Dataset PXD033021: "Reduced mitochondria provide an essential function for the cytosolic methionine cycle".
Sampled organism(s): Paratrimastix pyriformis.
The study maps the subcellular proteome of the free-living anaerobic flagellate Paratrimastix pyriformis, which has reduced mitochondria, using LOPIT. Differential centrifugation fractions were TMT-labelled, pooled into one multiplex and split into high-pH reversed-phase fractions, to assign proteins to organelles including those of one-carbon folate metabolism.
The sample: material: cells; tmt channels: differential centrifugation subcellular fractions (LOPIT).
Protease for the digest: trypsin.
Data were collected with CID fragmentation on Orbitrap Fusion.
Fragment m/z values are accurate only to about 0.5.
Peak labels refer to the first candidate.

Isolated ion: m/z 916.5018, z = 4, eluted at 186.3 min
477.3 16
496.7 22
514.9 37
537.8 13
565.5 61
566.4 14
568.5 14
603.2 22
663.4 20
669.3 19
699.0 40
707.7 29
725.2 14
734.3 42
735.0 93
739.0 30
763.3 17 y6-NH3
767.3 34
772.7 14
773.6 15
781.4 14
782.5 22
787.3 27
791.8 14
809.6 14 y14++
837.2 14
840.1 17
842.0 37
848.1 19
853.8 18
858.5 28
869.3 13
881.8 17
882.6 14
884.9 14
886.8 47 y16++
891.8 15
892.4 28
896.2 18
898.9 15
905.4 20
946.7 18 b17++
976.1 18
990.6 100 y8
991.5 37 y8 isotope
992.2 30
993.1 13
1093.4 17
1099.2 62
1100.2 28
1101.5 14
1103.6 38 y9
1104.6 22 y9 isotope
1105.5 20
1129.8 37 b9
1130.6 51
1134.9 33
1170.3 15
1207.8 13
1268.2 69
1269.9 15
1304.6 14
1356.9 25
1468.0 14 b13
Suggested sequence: (tmt)-VM(ox)TPILGATPVAAPVVEGPNAETVLPLLTEMMR [high]
Modifications: a TMT 6/10/11-plex tag on the N-terminus and oxidation on M2
Theoretical neutral mass: 3661.9700 Da
Share of listed intensity explained: 20%
Cleavages seen: 6 of 32
Measured neutral mass: 3661.978 Da
Order taken from the database: V1-T9, P10-A13, P14-E17, G18-P19, N20-V24, P26-R33